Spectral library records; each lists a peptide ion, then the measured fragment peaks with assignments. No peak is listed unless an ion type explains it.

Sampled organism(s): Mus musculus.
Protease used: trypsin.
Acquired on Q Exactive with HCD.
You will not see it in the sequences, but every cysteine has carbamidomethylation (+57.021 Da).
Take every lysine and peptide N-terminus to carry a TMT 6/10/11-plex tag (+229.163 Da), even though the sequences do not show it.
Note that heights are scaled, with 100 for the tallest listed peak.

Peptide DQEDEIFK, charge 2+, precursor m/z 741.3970
102.055	3	E immonium
120.081	4	F immonium
230.170	100	cleaved tag
245.077	6	int(ED)
345.197	59	b1
376.275	52	y1
445.261	8	a2
473.256	16	b2
506.318	14	y2-NH3
523.344	45	y2
574.302	10	a3
602.297	18	b3
636.427	17	y3
717.324	48	b4
732.399	2	precursor-H2O++
765.470	22	y4
818.373	8	a5
846.366	42	b5
880.494	8	y5
931.456	10	a6
959.450	20	b6
1009.548	3	y6
1106.515	2	b7
1120.580	3	y7-NH3
1137.598	5	y7
Match probability: 99%

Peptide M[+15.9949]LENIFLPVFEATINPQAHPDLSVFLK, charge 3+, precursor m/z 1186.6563
110.072	54	H immonium
120.081	89	F immonium
230.170	87	cleaved tag
297.156	43	int(PQA)
326.172	15	int(PDL)
340.163	11	int(NPQ)
344.197	38	int(PVF)
348.155	15	int(FEA)
376.276	100	y1
377.207	22	b1
426.292	16	b2-CH4SO
434.215	21	int(PQAH)
473.240	53	int(PVFE)
489.360	44	y2
544.276	20	int(PVFEA)
555.335	35	b3-CH4SO
619.334	11	b3
633.873	16	y9-H2O++
636.429	77	y3
669.378	73	b4-CH4SO
733.376	32	b4
735.497	19	y4
782.462	61	b5-CH4SO
790.955	14	y12++
822.530	21	y5
846.461	39	b5
929.530	89	b6-CH4SO
935.614	37	y6
993.525	46	b6
1042.615	88	b7-CH4SO
1050.642	12	y7
1106.613	56	b7
1147.694	98	y8
1284.756	10	y9
1285.753	10	y9 isotope
Match probability: 99%

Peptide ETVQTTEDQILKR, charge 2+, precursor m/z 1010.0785
175.119	31	y1
230.170	100	cleaved tag
331.218	34	a1
359.213	58	b1
432.266	15	a2
442.250	12	b2-H2O
460.261	68	b2
515.352	6	y2-NH3
531.335	20	a3
532.379	7	y2
541.319	10	b3-H2O
559.330	33	b3
628.435	4	y3-NH3
645.463	6	y3
659.392	6	a4
687.388	33	b4
712.496	6	int(QILK)
758.545	6	y4
788.436	10	b5
830.977	4	y12++
831.475	7	y12++ isotope
869.580	19	y5-NH3
886.604	52	y5
923.018	9	b12++
1001.076	11	precursor-H2O++
1001.556	20	precursor-NH3++
1018.530	5	b7
1130.675	4	y7
1133.554	25	b8
1231.720	7	y8
1261.617	6	b9
1332.768	11	y9
1374.700	4	b10
1442.818	4	y10-H2O
1443.810	8	y10-NH3
1460.834	7	y10
1660.953	7	y12
Match probability: 99%